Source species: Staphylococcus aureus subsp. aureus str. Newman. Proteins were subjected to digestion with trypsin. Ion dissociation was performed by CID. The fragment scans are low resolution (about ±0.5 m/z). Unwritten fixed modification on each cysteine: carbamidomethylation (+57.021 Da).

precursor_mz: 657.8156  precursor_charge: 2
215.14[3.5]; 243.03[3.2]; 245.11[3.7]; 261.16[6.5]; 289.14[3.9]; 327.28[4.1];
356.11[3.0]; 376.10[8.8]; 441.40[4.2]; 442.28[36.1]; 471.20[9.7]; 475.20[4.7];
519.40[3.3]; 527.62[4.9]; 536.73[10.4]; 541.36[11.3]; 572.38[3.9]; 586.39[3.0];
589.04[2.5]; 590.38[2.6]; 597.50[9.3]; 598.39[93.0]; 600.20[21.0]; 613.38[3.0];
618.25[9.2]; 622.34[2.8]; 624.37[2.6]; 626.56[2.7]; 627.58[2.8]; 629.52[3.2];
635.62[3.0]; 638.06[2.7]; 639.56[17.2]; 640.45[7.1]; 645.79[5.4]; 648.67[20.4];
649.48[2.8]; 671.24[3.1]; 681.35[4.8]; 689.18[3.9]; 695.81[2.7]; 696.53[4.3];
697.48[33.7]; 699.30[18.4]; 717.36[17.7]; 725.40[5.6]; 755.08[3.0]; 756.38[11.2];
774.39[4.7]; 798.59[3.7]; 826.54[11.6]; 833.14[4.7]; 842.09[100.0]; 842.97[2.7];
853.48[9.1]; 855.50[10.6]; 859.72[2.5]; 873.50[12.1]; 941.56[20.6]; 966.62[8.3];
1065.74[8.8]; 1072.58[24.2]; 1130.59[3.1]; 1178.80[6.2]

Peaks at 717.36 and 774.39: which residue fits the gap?
Difference 57.03, in line with glycine (G) (residue mass 57.02).

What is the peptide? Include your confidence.
#1 EIMDEVGVDAAR(+10)	99%

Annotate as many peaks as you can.
ion	m/z
y3	327.28
y4	442.28
y5	541.36
y6	598.39
y7	697.48
y8	826.54
y9	941.56
y10	1072.58
y10 2+	536.73
b5	618.25
b6	717.36
b7	774.39
b8	873.50
b11	1130.59
b4-H2O	471.20
b5-H2O	600.20
b6-H2O	699.30
b7-H2O	756.38
b8-H2O	855.50
a2	215.14
a5	590.38
precursor-H2O 2+	648.67

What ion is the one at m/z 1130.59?
The signal at m/z 1130.59 corresponds to b11, namely the first 11 residues (EIMDEVGVDAA), charge 1+.